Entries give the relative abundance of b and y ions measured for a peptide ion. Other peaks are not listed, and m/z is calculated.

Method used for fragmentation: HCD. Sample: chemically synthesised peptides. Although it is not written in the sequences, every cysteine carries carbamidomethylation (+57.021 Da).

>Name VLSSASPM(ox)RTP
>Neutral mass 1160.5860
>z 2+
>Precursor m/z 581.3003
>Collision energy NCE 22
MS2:
116.071 (22) (y1);
213.160 (80) (b2);
217.118 (7) (y2);
300.192 (28) (b3);
309.157 (3) (y5²⁺);
352.673 (3) (y6²⁺);
373.219 (8) (y3);
387.224 (7) (b4);
431.708 (3) (y8²⁺);
458.261 (33) (b5);
473.245 (3) (b9²⁺);
475.224 (100) (y9²⁺);
520.255 (2) (y4);
523.769 (70) (b10²⁺);
531.766 (23) (y10²⁺);
545.293 (29) (b6);
617.308 (93) (y5);
704.340 (74) (y6);
775.377 (28) (y7);
789.381 (2) (b8);
862.409 (24) (y8);
945.482 (5) (b9);
949.441 (77) (y9);
1046.530 (17) (b10);
1062.525 (2) (y10)
$$$$

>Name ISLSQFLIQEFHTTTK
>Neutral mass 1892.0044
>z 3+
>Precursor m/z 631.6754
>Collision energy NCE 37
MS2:
147.113 (17) (y1);
201.123 (100) (b2);
248.160 (14) (y2);
294.161 (2) (y5²⁺);
314.207 (3) (b3);
349.208 (19) (y3);
367.695 (2) (y6²⁺);
401.239 (3) (b4);
450.256 (36) (y4);
496.246 (6) (y8²⁺);
552.788 (13) (y9²⁺);
587.315 (43) (y5);
609.330 (5) (y10²⁺);
676.366 (5) (b6);
682.864 (6) (y11²⁺);
734.383 (36) (y6);
790.409 (4) (y13²⁺);
863.426 (42) (y7);
991.484 (54) (y8);
1104.568 (53) (y9);
1217.652 (30) (y10);
1364.721 (21) (y11)
$$$$

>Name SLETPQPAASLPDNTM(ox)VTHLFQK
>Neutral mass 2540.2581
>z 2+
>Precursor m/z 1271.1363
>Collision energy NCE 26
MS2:
422.240 (12) (y3);
431.214 (18) (b4);
656.325 (18) (b6);
672.383 (12) (y5);
773.430 (12) (y6);
895.452 (12) (b9);
943.477 (41) (y17²⁺);
982.484 (6) (b10);
1056.033 (100) (y19²⁺);
1095.568 (18) (b11);
1106.557 (29) (y20²⁺);
1234.625 (12) (y10);
1446.705 (53) (y12);
1559.789 (12) (y13);
1646.821 (12) (y14);
1717.858 (12) (y15);
1885.948 (24) (y17)
$$$$

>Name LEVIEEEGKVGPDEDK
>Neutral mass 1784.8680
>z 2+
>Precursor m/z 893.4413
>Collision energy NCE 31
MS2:
147.113 (8) (y1);
243.134 (100) (b2);
262.140 (14) (y2);
342.202 (74) (b3);
391.182 (9) (y3);
455.286 (9) (b4);
506.209 (1) (y4);
584.329 (5) (b5);
601.780 (4) (y11²⁺);
603.262 (15) (y5);
660.284 (64) (y6);
666.302 (12) (y12²⁺);
713.372 (4) (b6);
722.844 (27) (y13²⁺);
759.352 (29) (y7);
772.378 (32) (y14²⁺);
836.899 (10) (y15²⁺);
842.414 (6) (b7);
887.447 (8) (y8);
899.436 (1) (b8);
944.468 (36) (y9);
1027.531 (5) (b9);
1073.511 (21) (y10);
1126.599 (12) (b10);
1183.620 (3) (b11);
1202.554 (28) (y11);
1331.596 (39) (y12);
1395.700 (2) (b13);
1444.680 (15) (y13);
1543.749 (5) (y14)
$$$$

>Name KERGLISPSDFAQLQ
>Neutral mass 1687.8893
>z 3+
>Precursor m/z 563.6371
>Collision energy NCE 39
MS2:
147.076 (90) (y1);
260.160 (17) (y2);
392.737 (5) (b7²⁺);
414.246 (4) (b3);
471.267 (5) (b4);
484.780 (7) (b9²⁺);
542.293 (100) (b10²⁺);
584.352 (7) (b5);
615.828 (48) (b11²⁺);
651.346 (21) (b12²⁺);
697.436 (21) (b6);
715.375 (20) (b13²⁺);
716.383 (7) (y13²⁺);
771.917 (4) (b14²⁺);
784.468 (17) (b7);
1083.579 (26) (b10);
1230.648 (4) (b11);
1301.685 (10) (b12)
$$$$